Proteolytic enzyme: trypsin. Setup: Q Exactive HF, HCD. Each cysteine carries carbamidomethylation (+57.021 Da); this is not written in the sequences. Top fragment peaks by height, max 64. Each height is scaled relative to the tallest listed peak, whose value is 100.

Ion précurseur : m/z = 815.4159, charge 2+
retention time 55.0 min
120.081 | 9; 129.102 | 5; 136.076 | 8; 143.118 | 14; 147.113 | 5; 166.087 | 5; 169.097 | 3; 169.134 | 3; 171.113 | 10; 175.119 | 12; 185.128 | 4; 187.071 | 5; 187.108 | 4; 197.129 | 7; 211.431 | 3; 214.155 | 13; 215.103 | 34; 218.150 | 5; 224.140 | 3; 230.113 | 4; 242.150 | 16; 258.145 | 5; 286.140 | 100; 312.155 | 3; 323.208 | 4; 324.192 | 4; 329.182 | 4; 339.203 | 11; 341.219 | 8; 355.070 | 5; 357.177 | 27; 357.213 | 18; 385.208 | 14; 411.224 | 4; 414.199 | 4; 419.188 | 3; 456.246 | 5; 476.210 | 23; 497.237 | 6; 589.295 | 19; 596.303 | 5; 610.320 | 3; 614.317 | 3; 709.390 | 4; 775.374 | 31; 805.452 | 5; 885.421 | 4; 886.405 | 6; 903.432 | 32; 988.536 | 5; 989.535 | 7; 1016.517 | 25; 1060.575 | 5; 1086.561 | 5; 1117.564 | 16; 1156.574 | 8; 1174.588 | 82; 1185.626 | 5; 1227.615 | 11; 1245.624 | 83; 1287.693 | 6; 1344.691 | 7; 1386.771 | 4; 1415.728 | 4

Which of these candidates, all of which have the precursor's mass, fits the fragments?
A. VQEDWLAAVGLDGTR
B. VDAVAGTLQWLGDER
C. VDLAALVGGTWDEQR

Choose B, VDAVAGTLQWLGDER.

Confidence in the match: 0.99
Labelled peaks:
143.12	int(AV-28)
171.11	int(AV)
175.12	y_1
187.07	int(DA)
187.11	a_2
214.16	int(LQ-28)
215.10	b_2
230.11	int(AGT)
242.15	int(LQ)
258.15	a_3
286.14	b_3
329.18	int(VAGT)
357.18	int(DAVA)
357.21	a_4
385.21	b_4
419.19	y_3
456.25	b_5
476.21	y_4
589.30	y_5
596.30	b_7-18
614.32	b_7
709.39	b_8-18
775.37	y_6
885.42	y_7-18
886.41	y_7-17
903.43	y_7
1016.52	y_8
1117.56	y_9
1156.57	y_10-18
1174.59	y_10
1227.62	y_11-18
1245.62	y_11
1344.69	y_12
1415.73	y_13